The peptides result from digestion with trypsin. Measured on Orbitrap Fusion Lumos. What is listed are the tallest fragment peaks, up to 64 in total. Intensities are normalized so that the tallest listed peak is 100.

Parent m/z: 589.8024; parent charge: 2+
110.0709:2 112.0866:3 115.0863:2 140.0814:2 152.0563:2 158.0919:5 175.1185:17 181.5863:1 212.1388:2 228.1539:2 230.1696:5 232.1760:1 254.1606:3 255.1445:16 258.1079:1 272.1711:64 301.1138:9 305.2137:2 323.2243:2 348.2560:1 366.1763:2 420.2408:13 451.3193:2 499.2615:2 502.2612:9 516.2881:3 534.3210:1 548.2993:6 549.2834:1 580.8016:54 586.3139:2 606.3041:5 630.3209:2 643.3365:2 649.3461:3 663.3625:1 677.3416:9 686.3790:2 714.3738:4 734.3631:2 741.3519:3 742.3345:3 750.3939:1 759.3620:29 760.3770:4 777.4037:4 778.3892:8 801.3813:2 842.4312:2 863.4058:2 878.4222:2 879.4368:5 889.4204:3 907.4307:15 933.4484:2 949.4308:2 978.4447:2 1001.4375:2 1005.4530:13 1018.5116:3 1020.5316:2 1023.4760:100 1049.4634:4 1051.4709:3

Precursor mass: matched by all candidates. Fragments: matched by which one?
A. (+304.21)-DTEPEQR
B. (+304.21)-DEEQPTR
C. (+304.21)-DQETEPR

C fits best. A count of matched b and y ions gives 3 for A, 5 for B and 9 for C.

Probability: 99%
Annotated peaks: 112.0866 [immonium R-NH3], 158.0919 [y1-NH3], 175.1185 [y1], 254.1606 [y2-H2O], 255.1445 [y2-NH3], 258.1079 [int QE], 272.1711 [y2], 305.2137 [tag ion], 420.2408 [b1], 502.2612 [y4], 548.2993 [b2], 580.8016 [precursor-H2O++], 649.3461 [a3], 677.3416 [b3], 741.3519 [y6-H2O], 742.3345 [y6-NH3], 750.3939 [a4], 759.3620 [y6], 760.3770 [b4-H2O], 778.3892 [b4], 879.4368 [a5], 889.4204 [b5-H2O], 907.4307 [b5]